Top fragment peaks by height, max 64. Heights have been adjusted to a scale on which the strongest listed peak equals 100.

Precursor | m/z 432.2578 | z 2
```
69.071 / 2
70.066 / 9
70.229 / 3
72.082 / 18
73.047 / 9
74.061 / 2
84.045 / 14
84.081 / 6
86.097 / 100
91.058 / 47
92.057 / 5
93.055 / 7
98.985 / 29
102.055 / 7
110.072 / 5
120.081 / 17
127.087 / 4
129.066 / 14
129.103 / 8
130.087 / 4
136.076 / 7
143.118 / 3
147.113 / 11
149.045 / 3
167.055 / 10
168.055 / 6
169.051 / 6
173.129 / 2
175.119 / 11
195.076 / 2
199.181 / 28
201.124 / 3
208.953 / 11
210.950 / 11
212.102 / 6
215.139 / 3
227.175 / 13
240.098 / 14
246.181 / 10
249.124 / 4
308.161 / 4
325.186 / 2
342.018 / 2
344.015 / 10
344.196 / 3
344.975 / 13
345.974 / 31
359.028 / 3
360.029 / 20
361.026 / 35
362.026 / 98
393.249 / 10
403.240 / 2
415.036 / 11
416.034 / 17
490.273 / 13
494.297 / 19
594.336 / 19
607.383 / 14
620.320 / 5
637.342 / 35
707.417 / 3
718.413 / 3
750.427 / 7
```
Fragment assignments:
y1 +R 175.12
y3 +GK[+43.0058] 403.24
y4 +S 490.27
y5 +F 637.34
y6 +L 750.43
b2 +IL 227.18
y5-NH3 620.32
a2 199.18
immonium L/I 86.10
immonium F 120.08
Ranked matches:
* ILFSGK[+43.0058]R (favoured)
Precursor neutral mass: 862.501 Da

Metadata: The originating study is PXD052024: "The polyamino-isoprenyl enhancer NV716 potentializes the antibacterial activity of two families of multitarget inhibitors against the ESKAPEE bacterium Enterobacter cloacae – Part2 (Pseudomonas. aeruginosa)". Source species: Pseudomonas aeruginosa BWHPSA046. The sample: strain: PAO1; material: total cell lysate; extract: streptavidin enrichment of desthiobiotin-clicked proteins. Enzyme used for proteolysis: trypsin. The instrument in this experiment was Q Exactive Plus. Fragment m/z values are singly charged equivalents where a charge could be assigned, and as recorded otherwise.